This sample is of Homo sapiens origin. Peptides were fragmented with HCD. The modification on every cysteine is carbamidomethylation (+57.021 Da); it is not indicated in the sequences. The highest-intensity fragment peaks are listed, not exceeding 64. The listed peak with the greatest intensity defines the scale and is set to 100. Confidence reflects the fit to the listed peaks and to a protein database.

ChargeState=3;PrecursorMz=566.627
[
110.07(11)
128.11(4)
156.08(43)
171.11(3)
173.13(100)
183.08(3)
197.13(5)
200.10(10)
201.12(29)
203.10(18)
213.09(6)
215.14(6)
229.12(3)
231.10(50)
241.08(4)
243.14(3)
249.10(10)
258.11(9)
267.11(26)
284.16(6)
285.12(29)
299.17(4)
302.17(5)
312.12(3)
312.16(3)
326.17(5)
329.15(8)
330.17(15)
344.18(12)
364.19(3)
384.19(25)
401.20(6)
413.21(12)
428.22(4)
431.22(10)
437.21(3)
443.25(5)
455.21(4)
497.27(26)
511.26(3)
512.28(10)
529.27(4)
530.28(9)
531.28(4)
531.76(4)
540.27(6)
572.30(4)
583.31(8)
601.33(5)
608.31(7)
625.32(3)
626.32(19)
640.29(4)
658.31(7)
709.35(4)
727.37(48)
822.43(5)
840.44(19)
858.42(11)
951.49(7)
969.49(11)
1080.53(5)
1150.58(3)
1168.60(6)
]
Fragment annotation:
156.08,y1 +H
285.12,y2 +E
384.19,y3 +V
497.27,y4 +L
626.32,y5 +E
727.37,y6 +T
364.19,y6²⁺
840.44,y7 +L
969.49,y8 +E
201.12,b2 +SI
302.17,b3 +T
431.22,b4 +E
530.28,b5 +V
601.33,b6 +A
858.42,b8 +QE
267.11,y2-H2O
608.31,y5-H2O
709.35,y6-H2O
951.49,y8-H2O
1080.53,y9-NH3
540.27,y9-H2O²⁺
1150.58,y10-H2O
625.32,y11-H2O²⁺
284.16,b3-H2O
413.21,b4-H2O
512.28,b5-H2O
583.31,b6-H2O
173.13,a2
171.11,internal VA
197.13,internal IT-H2O
200.10,internal AQ
203.10,internal TE-CO
213.09,internal TE-H2O
215.14,internal IT
229.12,internal EV
231.10,internal TE
243.14,internal EL
258.11,internal QE
299.17,internal VAQ
312.16,internal TEV-H2O
326.17,internal ITE-H2O
329.15,internal AQE
330.17,internal TEV
344.18,internal ITE
401.20,internal TEVA
428.22,internal EVAQ
443.25,internal ITEV
110.07,Imm-H
Top hit: SITEVAQELTELVEH (prob. 0.99)
Formula: C73H120N18O28
Calculated monoisotopic mass: 1696.8519 Da
Explained intensity: 90%
From protein: E3 ubiquitin-protein ligase RNF135 (RNF135, Q8IUD6)
Residues: 130-144